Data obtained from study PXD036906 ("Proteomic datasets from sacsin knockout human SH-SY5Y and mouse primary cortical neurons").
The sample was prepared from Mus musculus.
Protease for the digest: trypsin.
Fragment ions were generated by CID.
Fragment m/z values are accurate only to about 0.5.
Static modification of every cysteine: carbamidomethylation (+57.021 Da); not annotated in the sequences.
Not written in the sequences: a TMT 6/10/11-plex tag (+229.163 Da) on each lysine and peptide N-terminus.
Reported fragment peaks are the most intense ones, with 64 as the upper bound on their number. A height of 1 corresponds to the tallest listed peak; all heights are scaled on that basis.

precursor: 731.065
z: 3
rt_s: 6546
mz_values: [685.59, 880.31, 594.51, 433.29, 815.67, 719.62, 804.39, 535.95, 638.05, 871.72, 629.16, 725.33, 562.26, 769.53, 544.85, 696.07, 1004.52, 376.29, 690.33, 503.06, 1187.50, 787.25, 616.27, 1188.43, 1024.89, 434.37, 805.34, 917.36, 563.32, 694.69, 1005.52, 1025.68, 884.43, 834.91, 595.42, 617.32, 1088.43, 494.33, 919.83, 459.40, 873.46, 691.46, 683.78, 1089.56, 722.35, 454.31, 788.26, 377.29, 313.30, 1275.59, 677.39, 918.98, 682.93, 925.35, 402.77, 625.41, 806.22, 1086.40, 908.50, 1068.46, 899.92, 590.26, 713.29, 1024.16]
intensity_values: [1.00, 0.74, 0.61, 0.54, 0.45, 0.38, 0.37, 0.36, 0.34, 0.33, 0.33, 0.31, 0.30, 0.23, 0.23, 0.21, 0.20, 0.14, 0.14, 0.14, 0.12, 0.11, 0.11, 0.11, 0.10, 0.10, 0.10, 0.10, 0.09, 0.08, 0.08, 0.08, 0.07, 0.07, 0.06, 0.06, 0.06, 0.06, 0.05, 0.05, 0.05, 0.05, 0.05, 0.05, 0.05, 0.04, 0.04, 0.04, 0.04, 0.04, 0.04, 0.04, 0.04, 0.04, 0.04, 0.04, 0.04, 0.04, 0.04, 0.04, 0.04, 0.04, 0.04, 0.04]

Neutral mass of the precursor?
2190.173 Da, which is the difference m/z − 1.00728 multiplied by 3.

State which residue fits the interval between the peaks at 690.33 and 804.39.
A difference of 114.06 is observed; it matches asparagine (N), residue mass 114.04.

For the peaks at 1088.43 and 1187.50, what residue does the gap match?
gap=99.07; residue=valine (V); residue mass=99.07

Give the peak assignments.
y1+ at 376.29, y2+ at 433.29, y3+ at 562.26, y4+ at 690.33, y5+ at 804.39, y5++ at 402.77, y6+ at 917.36, y7+ at 1004.52, y7++ at 503.06, b5+ at 677.39, b7+ at 925.35, b8+ at 1088.43, b8++ at 544.85, b9+ at 1187.50, b9++ at 594.51, b10++ at 638.05, b11++ at 694.69, b13++ at 815.67, b14++ at 880.31, b8-H2O++ at 535.95, b11-H2O++ at 685.59, parent-H2O+++ at 725.33, y1+ M+1 at 377.29, y2+ M+1 at 434.37, y3+ M+1 at 563.32, y4+ M+1 at 691.46, y5+ M+1 at 805.34, y7+ M+1 at 1005.52, b8+ M+1 at 1089.56, b9+ M+1 at 1188.43

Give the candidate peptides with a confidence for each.
AASAFFTYVSLNQEGK (confidence 0.99)